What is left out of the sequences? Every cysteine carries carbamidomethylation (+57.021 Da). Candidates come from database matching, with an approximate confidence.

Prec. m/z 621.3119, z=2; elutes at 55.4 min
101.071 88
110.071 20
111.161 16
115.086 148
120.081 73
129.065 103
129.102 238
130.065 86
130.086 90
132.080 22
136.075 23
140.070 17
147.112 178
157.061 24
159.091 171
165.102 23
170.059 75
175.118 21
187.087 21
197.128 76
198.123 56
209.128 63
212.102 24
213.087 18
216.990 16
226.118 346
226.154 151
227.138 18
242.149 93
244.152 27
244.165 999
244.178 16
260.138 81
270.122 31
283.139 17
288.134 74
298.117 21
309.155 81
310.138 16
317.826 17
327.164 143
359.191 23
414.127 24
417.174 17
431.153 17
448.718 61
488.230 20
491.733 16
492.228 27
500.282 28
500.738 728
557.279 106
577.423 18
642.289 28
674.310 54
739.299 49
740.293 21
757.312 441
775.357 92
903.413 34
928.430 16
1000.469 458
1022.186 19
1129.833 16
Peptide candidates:
1. GALPQTWEDPK [99%]
Modified residues: none | Elemental formula: C56H84N14O18 | Monoisotopic mass: 1240.6088 Da | Matched intensity: 82% | Bonds covered: 9 of 10 | Order not fixed by the main ion series: G1-A2
Assigned peaks: 101.071 [a2+]; 129.065 [b2+]; 129.102 [y1-H2O+]; 130.086 [y1-NH3+]; 147.112 [y1+]; 159.091 [imm(W)]; 198.123 [internal PQ-CO]; 213.087 [internal DP]; 226.118 [internal PQ]; 226.154 [y2-H2O+]; 227.138 [y2-NH3+]; 242.149 [b3+]; 244.165 [y2+]; 260.138 [internal TW-CO]; 270.122 [internal TW-H2O]; 288.134 [internal TW]; 309.155 [internal PQT-H2O]; 327.164 [internal PQT]; 359.191 [y3+]; 417.174 [internal TWE]; 431.153 [internal WED]; 488.230 [y4+]; 491.733 [y8-H2O++]; 492.228 [y8-NH3++]; 500.738 [y8++]; 557.279 [y9++]; 642.289 [internal PQTWE]; 674.310 [y5+]; 757.312 [internal PQTWED]; 775.357 [y6+]; 903.413 [y7+]; 1000.469 [y8+]

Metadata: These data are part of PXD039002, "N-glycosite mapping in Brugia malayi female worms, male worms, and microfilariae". The material is from Brugia malayi. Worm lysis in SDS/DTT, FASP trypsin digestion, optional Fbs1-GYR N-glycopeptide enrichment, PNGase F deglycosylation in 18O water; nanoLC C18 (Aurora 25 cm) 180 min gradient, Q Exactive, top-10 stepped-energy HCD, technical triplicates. Sample conditions: material: whole worms; time: adult female; treatment: PNGase F deglycosylation in 18O water; extract: total tryptic peptides (no enrichment). Digestion was done with trypsin. Mass spectrometer Q Exactive, fragmentation HCD.